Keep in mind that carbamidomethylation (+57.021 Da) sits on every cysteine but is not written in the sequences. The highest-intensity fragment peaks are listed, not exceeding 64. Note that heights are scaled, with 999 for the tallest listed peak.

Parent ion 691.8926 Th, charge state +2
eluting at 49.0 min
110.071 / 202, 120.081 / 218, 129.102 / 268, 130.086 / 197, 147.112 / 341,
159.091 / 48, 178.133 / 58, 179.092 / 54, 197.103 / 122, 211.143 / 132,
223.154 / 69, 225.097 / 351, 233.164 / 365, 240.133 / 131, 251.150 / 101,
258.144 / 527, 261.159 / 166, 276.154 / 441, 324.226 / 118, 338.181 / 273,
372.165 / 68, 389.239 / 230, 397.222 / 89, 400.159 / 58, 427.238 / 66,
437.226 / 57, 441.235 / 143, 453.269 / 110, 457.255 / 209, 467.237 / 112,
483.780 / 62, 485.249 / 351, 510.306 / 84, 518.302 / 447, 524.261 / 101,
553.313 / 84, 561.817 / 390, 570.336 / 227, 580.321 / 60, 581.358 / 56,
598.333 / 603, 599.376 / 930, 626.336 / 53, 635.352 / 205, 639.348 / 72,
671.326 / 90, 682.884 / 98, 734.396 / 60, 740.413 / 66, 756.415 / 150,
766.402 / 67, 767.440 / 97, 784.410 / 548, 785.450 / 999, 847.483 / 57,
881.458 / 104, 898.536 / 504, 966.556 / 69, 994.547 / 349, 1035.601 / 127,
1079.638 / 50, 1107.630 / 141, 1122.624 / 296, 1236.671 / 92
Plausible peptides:
1) LFSHLWPLIEK	0.99
Modifications: none
Chemical formula: C69H103N15O15
Calculated monoisotopic mass: 1381.7758 Da
Error: -3.7 ppm
Protein's organism: Homo sapiens
Measured neutral mass: 1381.771 Da
Residues the ladder does not order: none
Marked peaks:
147.112 y1
276.154 y2
389.239 y3
599.376 y5
785.450 y6
898.536 y7
1035.601 y8
518.302 y8(2+)
1122.624 y9
561.817 y9(2+)
635.352 y10(2+)
261.159 b2
485.249 b4
598.333 b5
784.410 b6
881.458 b7
441.235 b7(2+)
994.547 b8
1107.630 b9
1236.671 b10
129.102 y1-H2O
130.086 y1-NH3
258.144 y2-H2O
581.358 y5-H2O
767.440 y6-H2O
467.237 b4-H2O
580.321 b5-H2O
766.402 b6-H2O
233.164 a2
457.255 a4
570.336 a5
756.415 a6
966.556 a8
1079.638 a9
682.884 precursor-H2O(2+)
197.103 int SH-CO
211.143 int PL
223.154 int HL-CO
225.097 int SH
251.150 int HL
324.226 int PLI
338.181 int SHL
372.165 int FSH
397.222 int LWP
437.226 int HLW
453.269 int PLIE
510.306 int LWPL
524.261 int SHLW
110.071 H immonium
120.081 F immonium
159.091 W immonium

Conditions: The sample under study is from Homo sapiens. Which fragmentation method? HCD.